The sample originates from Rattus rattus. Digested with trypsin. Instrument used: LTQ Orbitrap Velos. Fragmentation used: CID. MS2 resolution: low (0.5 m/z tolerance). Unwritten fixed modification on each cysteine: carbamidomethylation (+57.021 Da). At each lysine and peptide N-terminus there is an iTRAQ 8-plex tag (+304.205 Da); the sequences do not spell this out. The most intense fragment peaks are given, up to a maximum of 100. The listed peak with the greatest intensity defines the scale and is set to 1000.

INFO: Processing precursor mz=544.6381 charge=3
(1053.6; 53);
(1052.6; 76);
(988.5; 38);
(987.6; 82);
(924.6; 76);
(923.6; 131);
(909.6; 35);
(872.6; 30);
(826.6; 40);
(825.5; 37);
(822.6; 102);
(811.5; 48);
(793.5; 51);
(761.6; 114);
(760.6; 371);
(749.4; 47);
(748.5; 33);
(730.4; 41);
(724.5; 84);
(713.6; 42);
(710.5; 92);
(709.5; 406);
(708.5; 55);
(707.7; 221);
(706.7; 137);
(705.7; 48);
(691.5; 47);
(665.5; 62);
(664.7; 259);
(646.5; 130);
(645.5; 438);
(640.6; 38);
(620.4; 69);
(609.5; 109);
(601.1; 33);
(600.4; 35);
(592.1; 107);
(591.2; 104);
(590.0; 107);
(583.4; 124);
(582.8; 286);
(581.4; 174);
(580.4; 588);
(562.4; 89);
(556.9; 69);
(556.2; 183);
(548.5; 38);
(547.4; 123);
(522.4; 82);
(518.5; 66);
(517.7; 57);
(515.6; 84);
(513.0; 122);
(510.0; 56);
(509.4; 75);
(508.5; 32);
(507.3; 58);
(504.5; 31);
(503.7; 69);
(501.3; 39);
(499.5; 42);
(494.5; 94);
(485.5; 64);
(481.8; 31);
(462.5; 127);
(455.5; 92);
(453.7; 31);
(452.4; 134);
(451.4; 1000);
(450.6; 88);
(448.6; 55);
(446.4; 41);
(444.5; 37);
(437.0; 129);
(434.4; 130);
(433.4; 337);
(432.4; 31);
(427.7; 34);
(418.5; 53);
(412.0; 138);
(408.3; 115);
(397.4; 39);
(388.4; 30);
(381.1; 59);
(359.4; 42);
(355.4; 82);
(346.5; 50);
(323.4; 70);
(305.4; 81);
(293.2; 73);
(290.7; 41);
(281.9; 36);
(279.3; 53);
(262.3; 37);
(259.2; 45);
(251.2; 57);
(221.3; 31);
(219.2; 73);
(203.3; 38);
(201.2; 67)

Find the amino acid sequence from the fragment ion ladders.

The precursor, m/z 544.6381 with charge state 3+, has neutral mass 1630.892 Da.

y series from the C-terminal end, starting value H2O + H+ (19.018):
y1 451.4: +432.4 = K(+304.21)
y2 580.4: +129.0 = E
y3 709.5: +129.1 = E
y4 872.6: +163.1 = Y
y5 987.6: +115.0 = D
The gap from the last y ion to the whole peptide (MH+) is 644.3, which corresponds to an unresolved gap

The b ladder begins at 1.007 (a proton) and is read from the N-terminus:
b? 645.5: +644.5 = an unresolved gap
b? 760.6: +115.1 = D
b? 923.6: +163.0 = Y
b? 1052.6: +129.0 = E
Spacing between the final b ion and MH+ minus water: 561.3 = maybe E + K(+304.21); order not shown

Putting the steps together: [gap 644.5]DYEEK. This is not a full sequence.

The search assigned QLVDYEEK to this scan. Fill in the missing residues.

- (+304.21)-QLV: calculated 644.416, observed 644.5
The peptide's calculated mass is 1630.903 Da.

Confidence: confident, 99%
What each peak is: y3^2 = 355.4 | b1 or y1-H2O = 433.4 | y4^2 = 437.0 | y1 = 451.4 | y1 iso1 = 452.4 | b5^2 = 462.5 | y5^2 = 494.5 | y2-H2O = 562.4 | y2 = 580.4 | y2 iso1 = 581.4 | y7^2 = 600.4 | b3 = 645.5 | b3 iso1 = 646.5 | y3-H2O = 691.5 | y3 = 709.5 | y3 iso1 = 710.5 | b4 = 760.6 | b4 iso1 = 761.6 | y4 = 872.6 | b5 = 923.6 | b5 iso1 = 924.6 | y5 = 987.6 | y5 iso1 = 988.5 | b6 = 1052.6 | b6 iso1 = 1053.6